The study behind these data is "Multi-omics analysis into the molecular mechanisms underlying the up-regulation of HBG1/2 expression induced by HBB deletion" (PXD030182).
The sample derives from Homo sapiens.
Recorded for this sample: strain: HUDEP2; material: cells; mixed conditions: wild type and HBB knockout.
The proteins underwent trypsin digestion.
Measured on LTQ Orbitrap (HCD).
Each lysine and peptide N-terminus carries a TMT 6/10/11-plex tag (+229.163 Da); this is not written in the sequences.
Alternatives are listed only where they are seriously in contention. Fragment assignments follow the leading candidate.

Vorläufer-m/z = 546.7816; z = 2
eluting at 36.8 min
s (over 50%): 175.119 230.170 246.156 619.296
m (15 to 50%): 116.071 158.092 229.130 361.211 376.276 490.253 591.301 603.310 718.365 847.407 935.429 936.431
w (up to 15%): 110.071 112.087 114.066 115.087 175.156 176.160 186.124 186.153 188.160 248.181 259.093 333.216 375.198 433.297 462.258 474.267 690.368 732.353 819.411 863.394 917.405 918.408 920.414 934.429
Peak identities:
y1 +R 175.119
y2 +A 246.156
y3 +E 375.198
y4 +V 474.267
y5 +E 603.310
y6 +E 732.353
b1 +M 361.211
b2 +E 490.253
b3 +E 619.296
b4 +V 718.365
b5 +E 847.407
y1-NH3 158.092
y2-NH3 229.130
a1 333.216
a2 462.258
a3 591.301
a4 690.368
a5 819.411
int. EE 259.093
imm. R-NH3 112.087
whole tag 230.170
Best match: MEEVEAR - firm
Mods: only the fixed ones | Molecular formula: C42[13C]4H78N11[15N]O16S | Calculated monoisotopic mass: 1091.5484 Da | Precursor mass error: +0.2 ppm | Share of listed intensity explained: 73% | Precursor neutral mass: 1091.549 Da | Stretches of unproven order: none